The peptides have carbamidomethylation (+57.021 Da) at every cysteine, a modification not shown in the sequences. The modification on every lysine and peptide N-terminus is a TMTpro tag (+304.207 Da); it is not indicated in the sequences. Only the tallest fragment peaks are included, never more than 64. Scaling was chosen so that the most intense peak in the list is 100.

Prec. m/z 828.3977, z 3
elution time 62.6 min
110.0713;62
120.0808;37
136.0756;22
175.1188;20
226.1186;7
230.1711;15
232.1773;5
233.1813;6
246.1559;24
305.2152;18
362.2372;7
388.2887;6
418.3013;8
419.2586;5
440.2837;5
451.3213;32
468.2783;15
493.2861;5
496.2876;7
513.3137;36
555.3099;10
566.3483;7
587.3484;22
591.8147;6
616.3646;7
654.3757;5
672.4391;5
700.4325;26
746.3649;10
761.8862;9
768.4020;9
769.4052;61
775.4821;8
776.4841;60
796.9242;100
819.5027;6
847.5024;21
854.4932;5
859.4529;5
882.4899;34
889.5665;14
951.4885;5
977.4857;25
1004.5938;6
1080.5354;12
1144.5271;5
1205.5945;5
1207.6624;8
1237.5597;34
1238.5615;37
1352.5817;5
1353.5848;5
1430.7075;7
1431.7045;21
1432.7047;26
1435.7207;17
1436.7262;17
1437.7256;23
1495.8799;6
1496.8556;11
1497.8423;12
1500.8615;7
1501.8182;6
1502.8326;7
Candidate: GPQLFHM(ox)DPSGTFVQCDAR
Conf.: very high, 99%
Modified residues: oxidation on M7; Formula: C101[13C]7H164N28[15N]2O33S2; Error: +0.8 ppm; Cleavages seen: 9 of 18; Source protein: Proteasome subunit alpha type-5 (PSMA5, P28066); Location: 150-168; Species: Homo sapiens; Measured neutral mass: 2482.171 Da; Stretches of unproven order: P2-Q3, H6-M7, P9-S10, G11-D17
Annotated peaks:
110.0713;62 H immonium
120.0808;37 F immonium
136.0756;22 n/a
175.1188;20 y1
226.1186;7 n/a
230.1711;15 n/a
232.1773;5 n/a
233.1813;6 n/a
246.1559;24 y2
305.2152;18 tag ion
362.2372;7 b1
388.2887;6 n/a
418.3013;8 n/a
419.2586;5 n/a
440.2837;5 n/a
451.3213;32 n/a
468.2783;15 n/a
493.2861;5 n/a
496.2876;7 n/a
513.3137;36 n/a
555.3099;10 n/a
566.3483;7 n/a
587.3484;22 b3
591.8147;6 n/a
616.3646;7 n/a
654.3757;5 n/a
672.4391;5 a4
700.4325;26 b4
746.3649;10 n/a
761.8862;9 n/a
768.4020;9 n/a
769.4052;61 n/a
775.4821;8 n/a
776.4841;60 n/a
796.9242;100 n/a
819.5027;6 a5
847.5024;21 b5
854.4932;5 n/a
859.4529;5 n/a
882.4899;34 n/a
889.5665;14 n/a
951.4885;5 n/a
977.4857;25 n/a
1004.5938;6 n/a
1080.5354;12 n/a
1144.5271;5 n/a
1205.5945;5 n/a
1207.6624;8 n/a
1237.5597;34 y11
1238.5615;37 y11 isotope
1352.5817;5 y12
1353.5848;5 y12 isotope
1430.7075;7 b10
1431.7045;21 n/a
1432.7047;26 n/a
1435.7207;17 n/a
1436.7262;17 n/a
1437.7256;23 n/a
1495.8799;6 n/a
1496.8556;11 n/a
1497.8423;12 n/a
1500.8615;7 n/a
1501.8182;6 n/a
1502.8326;7 n/a

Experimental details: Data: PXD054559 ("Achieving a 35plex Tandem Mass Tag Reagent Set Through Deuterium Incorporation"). The material is from Homo sapiens. Experimental condition: material: cells. Proteins were proteolysed with trypsin. How were the ions fragmented? By HCD.